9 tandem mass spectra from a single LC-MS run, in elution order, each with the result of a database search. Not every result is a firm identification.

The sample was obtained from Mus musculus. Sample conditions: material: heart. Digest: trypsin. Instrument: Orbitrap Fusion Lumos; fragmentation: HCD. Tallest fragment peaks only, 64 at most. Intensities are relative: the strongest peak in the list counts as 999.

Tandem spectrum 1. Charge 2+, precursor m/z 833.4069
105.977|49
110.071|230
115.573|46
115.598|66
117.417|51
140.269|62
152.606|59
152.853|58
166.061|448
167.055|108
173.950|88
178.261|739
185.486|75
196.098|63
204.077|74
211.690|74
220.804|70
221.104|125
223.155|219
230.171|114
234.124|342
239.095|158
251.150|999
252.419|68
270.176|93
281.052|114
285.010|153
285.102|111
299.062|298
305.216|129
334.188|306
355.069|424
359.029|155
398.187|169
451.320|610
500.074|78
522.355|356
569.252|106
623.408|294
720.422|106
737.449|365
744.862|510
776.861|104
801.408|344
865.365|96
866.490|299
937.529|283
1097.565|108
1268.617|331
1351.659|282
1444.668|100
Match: IHM[+15.9949]GNC[+57.0215]AENTAK[+304.2071] [99%]
Modifications: oxidation on M3, carbamidomethylation on C6 and a TMTpro tag on K12
Calculated mass: 1664.7935 Da
Precursor mass error: +3.4 ppm
Order not fixed by the main ion series: G4-N5
Marked peaks: 110.071 is immonium H, 223.155 is a2, 251.150 is b2, 285.102 is internal HM[+15.9949], 305.216 is whole tag, 334.188 is b3-CH4SO, 398.187 is b3, 451.320 is y1, 522.355 is y2, 569.252 is b5, 623.408 is y3, 720.422 is y4-NH3, 737.449 is y4, 744.862 is y11-CH4SO 2+, 776.861 is y11 2+, 801.408 is precursor-CH4SO 2+, 865.365 is b8-CH4SO, 866.490 is y5, 937.529 is y6, 1097.565 is y7, 1268.617 is y9, 1351.659 is y10-CH4SO

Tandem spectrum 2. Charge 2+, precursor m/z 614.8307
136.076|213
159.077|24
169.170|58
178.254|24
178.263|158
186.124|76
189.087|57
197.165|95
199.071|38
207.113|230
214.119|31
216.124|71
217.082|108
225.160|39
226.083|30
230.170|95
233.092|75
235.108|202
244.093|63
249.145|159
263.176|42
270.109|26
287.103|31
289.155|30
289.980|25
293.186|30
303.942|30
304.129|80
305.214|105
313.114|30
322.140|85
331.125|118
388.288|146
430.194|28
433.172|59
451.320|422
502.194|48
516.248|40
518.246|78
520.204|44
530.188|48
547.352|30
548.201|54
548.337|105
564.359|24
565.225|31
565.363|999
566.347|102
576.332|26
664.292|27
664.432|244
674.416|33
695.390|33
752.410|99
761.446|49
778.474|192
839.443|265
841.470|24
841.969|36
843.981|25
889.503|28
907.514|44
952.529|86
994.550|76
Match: YASENVNK[+304.2071] [99%]
Modifications: a TMTpro tag on K8
Calculated mass: 1227.6420 Da
Precursor mass error: +3.9 ppm
Order not fixed by the main ion series: Y1-A2
Marked peaks: 136.076 is immonium Y, 159.077 is internal AS, 186.124 is internal NV-CO, 189.087 is internal SE-CO, 199.071 is internal SE-H2O, 207.113 is a2, 214.119 is internal NV, 217.082 is internal SE, 226.083 is internal EN-H2O, 235.108 is b2, 244.093 is internal EN, 304.129 is b3-H2O, 305.214 is whole tag, 313.114 is internal SEN-H2O, 322.140 is b3, 331.125 is internal SEN, 430.194 is internal SENV, 433.172 is b4-H2O, 451.320 is y1, 547.352 is y2-H2O, 548.201 is b5-NH3, 548.337 is y2-NH3, 565.225 is b5, 565.363 is y2, 664.292 is b6, 664.432 is y3, 761.446 is y4-NH3, 778.474 is y4, 889.503 is y5-H2O, 907.514 is y5, 994.550 is y6

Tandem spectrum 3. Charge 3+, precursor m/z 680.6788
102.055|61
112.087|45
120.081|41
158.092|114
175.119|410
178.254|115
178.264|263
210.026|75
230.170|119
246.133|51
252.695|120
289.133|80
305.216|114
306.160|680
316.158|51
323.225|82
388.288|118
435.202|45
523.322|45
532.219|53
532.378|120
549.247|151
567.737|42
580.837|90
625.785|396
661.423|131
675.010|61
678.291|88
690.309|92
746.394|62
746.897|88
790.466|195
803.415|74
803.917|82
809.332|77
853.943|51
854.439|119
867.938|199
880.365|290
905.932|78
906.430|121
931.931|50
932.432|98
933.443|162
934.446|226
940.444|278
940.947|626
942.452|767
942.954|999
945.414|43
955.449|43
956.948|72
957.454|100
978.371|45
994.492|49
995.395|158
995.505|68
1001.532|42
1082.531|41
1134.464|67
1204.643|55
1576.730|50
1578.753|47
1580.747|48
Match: [+304.2071]-KVEEVRDAMENEMR [98%]
Modifications: a TMTpro tag on the N-terminus
Calculated mass: 2039.0100 Da
Precursor mass error: +2.2 ppm
Order not fixed by the main ion series: K1-V2, V5-R6
Marked peaks: 102.055 is immonium E, 112.087 is immonium R-NH3, 158.092 is y1-NH3, 175.119 is y1, 289.133 is y2-NH3, 305.216 is whole tag, 306.160 is y2, 435.202 is y3, 523.322 is b6 2+, 532.219 is y4-NH3, 532.378 is b2, 549.247 is y4, 567.737 is y9-NH3 2+, 580.837 is b7 2+, 625.785 is y10 2+, 661.423 is b3, 675.010 is precursor-NH3 3+, 678.291 is y5, 690.309 is y11 2+, 746.394 is b10 2+, 746.897 is b10 2+ M+1, 790.466 is b4, 803.415 is b11 2+, 803.917 is b11 2+ M+1, 809.332 is y6, 867.938 is b12 2+, 880.365 is y7, 978.371 is y8-NH3, 995.395 is y8, 1134.464 is y9-NH3

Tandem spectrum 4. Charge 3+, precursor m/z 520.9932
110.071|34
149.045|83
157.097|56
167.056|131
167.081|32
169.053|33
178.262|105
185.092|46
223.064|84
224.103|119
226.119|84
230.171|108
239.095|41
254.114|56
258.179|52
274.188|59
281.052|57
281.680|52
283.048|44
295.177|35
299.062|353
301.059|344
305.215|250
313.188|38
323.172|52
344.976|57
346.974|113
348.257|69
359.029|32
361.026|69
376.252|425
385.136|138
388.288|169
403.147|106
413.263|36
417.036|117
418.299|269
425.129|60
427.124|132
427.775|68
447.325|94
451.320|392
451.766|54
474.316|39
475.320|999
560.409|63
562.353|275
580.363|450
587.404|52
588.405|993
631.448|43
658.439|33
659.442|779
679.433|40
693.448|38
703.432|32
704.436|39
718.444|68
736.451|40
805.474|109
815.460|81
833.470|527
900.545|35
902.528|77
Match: no reliable match

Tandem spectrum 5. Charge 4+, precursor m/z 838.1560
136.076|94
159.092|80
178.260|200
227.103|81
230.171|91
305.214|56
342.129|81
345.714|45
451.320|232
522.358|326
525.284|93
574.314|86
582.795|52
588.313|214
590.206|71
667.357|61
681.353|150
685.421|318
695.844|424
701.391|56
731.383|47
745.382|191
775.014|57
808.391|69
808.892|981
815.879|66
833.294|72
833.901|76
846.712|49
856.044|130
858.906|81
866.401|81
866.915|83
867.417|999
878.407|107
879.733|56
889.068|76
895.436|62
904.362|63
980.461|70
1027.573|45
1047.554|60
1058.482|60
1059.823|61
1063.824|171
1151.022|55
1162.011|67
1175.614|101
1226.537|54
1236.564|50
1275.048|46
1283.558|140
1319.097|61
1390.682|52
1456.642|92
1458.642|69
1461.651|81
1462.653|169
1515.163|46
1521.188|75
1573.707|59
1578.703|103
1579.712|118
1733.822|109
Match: [+304.2071]-QREPTMQWQEDPEPEDENVYAK[+304.2071] + a sodium ion in place of a proton (+21.982 Da) (site open) [90%]
Marked peaks: 136.076 is immonium Y, 159.092 is immonium W, 227.103 is internal EP, 305.214 is whole tag, 342.129 is internal EDP, 451.320 is y1, 522.358 is y2, 525.284 is y6 2+, 582.795 is y7 2+, 588.313 is b7 2+, 681.353 is b8 2+, 685.421 is y3, 695.844 is y9 2+, 701.391 is b3-NH3, 745.382 is b9 2+, 808.892 is y11 2+, 833.901 is precursor-NH3 4+, 858.906 is b11-NH3 2+, 866.401 is y12 2+, 867.417 is b11 2+, 980.461 is b13 2+, 1047.554 is b6, 1151.022 is b16 2+, 1175.614 is b7, 1226.537 is b17 2+, 1275.048 is b18-NH3 2+, 1283.558 is b18 2+, 1390.682 is y9, 1733.822 is b11

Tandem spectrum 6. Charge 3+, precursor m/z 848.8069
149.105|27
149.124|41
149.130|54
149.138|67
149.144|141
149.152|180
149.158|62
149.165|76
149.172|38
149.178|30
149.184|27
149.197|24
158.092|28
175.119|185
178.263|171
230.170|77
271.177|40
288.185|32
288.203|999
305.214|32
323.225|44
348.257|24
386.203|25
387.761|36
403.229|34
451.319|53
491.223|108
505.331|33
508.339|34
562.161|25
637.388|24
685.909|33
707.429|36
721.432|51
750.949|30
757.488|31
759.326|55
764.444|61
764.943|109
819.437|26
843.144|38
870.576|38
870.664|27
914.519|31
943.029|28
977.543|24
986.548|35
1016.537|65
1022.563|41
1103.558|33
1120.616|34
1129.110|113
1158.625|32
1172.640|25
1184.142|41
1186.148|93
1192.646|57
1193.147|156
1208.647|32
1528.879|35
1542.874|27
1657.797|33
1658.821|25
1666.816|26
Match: unidentified

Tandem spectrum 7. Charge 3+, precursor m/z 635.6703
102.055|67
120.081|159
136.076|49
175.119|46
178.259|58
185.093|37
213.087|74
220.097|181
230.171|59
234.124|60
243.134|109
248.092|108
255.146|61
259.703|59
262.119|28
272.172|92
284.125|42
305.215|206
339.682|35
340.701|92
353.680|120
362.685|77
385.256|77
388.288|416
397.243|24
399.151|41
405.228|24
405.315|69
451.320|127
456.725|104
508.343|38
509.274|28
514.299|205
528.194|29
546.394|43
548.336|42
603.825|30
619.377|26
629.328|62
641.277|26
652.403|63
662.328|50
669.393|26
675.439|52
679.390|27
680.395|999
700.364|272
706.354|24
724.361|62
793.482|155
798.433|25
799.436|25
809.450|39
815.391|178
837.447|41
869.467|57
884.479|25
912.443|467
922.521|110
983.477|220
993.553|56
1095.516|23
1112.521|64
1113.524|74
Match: [+304.2071]-FK[+100.0160]LEAPDADELPR [90%]
Modifications: a TMTpro tag on the N-terminus and succinylation on K2
Calculated mass: 1903.9852 Da
Precursor mass error: +2.0 ppm
Order not fixed by the main ion series: F1-K2
Marked peaks: 102.055 is immonium E, 120.081 is immonium F, 175.119 is y1, 185.093 is internal PD-CO, 213.087 is internal PD, 243.134 is internal LE, 255.146 is y2-NH3, 272.172 is y2, 284.125 is internal APD, 305.215 is whole tag, 340.701 is b2 2+, 385.256 is y3, 397.243 is b3 2+, 399.151 is internal PDAD, 456.725 is y8 2+, 514.299 is y4, 528.194 is internal PDADE, 629.328 is y5, 641.277 is internal PDADEL, 652.403 is a2, 680.395 is b2, 700.364 is y6, 793.482 is b3, 815.391 is y7, 912.443 is y8, 922.521 is b4, 983.477 is y9, 993.553 is b5, 1112.521 is y10, 1113.524 is y10 M+1

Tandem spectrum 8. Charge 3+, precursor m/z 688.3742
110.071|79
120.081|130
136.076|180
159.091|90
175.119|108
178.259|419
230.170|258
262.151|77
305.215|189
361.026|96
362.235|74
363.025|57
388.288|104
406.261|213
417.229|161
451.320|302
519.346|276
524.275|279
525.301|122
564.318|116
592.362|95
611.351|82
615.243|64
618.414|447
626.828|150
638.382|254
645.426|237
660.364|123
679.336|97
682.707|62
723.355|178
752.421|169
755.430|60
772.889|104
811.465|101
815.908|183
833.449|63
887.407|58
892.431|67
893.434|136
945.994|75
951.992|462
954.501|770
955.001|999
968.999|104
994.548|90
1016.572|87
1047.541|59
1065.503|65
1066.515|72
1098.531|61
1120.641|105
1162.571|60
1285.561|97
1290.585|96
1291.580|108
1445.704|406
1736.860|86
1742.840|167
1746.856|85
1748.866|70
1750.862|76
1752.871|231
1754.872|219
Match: [+304.2071]-TIVPWDVDTVC[+57.0215]K[+304.2071] with a sodium ion in place of a proton (+21.982 Da) (unlocalised) [90%]
Marked peaks: 159.091 is immonium W, 305.215 is whole tag, 406.261 is b1, 451.320 is y1, 519.346 is b2, 524.275 is y6 2+, 611.351 is y2, 618.414 is b3, 723.355 is y9 2+, 772.889 is y10 2+, 811.465 is y4, 1016.572 is b6, 1047.541 is y6, 1162.571 is y7, 1445.704 is y9

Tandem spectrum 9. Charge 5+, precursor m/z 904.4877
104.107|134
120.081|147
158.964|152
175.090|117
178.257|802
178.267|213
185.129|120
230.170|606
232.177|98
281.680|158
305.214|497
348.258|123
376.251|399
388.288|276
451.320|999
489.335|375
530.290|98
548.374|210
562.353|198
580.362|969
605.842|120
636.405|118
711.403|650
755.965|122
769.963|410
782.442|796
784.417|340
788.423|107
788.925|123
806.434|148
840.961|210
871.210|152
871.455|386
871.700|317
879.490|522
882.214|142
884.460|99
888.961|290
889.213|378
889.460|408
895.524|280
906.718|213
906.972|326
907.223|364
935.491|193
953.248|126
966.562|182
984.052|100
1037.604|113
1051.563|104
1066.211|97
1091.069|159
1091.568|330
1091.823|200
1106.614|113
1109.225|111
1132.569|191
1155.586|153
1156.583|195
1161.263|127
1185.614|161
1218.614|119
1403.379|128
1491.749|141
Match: [+304.2071]-ALFQDVQK[+304.2071]PSQDEWGK[+304.2071]TQEAMEAALAMEK[+304.2071], carrying a sodium ion in place of a proton (+21.982 Da) at an undetermined site [90%]
Marked peaks: 120.081 is immonium F, 185.129 is internal AL, 281.680 is y2-H2O 2+, 305.214 is whole tag, 348.258 is a1, 376.251 is b1, 451.320 is y1, 489.335 is b2, 562.353 is y2-H2O, 580.362 is y2, 636.405 is b3, 711.403 is y3, 769.963 is b8 2+, 782.442 is y4, 879.490 is b5, 895.524 is y5, 966.562 is y6, 1037.604 is y7, 1091.069 is y14 2+, 1091.568 is y14 2+ M+1, 1106.614 is b7, 1161.263 is b22 3+